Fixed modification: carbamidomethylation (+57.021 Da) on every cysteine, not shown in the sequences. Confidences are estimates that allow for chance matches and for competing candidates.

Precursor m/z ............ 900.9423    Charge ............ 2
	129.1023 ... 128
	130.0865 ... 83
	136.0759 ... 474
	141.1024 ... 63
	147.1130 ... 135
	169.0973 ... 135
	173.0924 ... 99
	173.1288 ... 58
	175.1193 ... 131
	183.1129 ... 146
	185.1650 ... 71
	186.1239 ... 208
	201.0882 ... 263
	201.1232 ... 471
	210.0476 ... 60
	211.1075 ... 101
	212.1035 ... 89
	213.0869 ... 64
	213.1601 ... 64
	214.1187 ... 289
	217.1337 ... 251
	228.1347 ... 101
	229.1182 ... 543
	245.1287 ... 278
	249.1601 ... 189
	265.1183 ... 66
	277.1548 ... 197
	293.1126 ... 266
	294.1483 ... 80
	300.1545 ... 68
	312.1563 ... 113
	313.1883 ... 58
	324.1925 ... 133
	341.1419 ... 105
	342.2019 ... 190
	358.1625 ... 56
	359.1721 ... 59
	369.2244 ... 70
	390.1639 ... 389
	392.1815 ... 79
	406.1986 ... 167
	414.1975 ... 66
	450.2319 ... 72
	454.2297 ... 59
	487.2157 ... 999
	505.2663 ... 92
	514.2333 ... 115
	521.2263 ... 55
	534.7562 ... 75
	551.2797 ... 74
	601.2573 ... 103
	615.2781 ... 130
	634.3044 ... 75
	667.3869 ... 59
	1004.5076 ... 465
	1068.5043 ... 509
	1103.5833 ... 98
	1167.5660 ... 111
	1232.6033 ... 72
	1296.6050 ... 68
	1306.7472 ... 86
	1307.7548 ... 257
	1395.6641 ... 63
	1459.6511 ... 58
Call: EVLYEVPDQLTGYM(ox)K
Confidence: 99%
PTMs: oxidation on M14
Chemical formula: C81H125N17O27S
Theoretical neutral mass: 1799.8652 Da
Explained intensity: 44%
Backbone bonds with an ion: 9 of 14
Source protein: Nicotinic receptor-associated protein 1 (gem-4, Q22422)
Taxon: Caenorhabditis elegans
Order not fixed by the main ion series: E1-V2, P7-L10, G12-Y13
Marked peaks: 129.10 y1-H2O, 130.09 y1-NH3, 136.08 imm(Y), 147.11 y1, 201.12 a2, 211.11 b2-H2O, 229.12 b2, 294.15 y2, 312.16 internal-VPD, 324.19 b3-H2O, 342.20 b3, 392.18 internal-YEV, 406.20 internal-LYE, 450.23 y4-CH4SO, 454.23 internal-PDQL, 505.27 b4, 514.23 y4, 534.76 y9^2, 551.28 y5-CH4SO, 615.28 y5, 634.30 b5, 1004.51 y9-CH4SO, 1068.50 y9, 1167.57 y10, 1296.61 y11

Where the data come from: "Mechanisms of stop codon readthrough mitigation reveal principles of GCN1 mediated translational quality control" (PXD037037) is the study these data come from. The study covers Caenorhabditis elegans and Homo sapiens. Digestion enzyme: trypsin. Instrument: Q Exactive HF (fragmentation by HCD).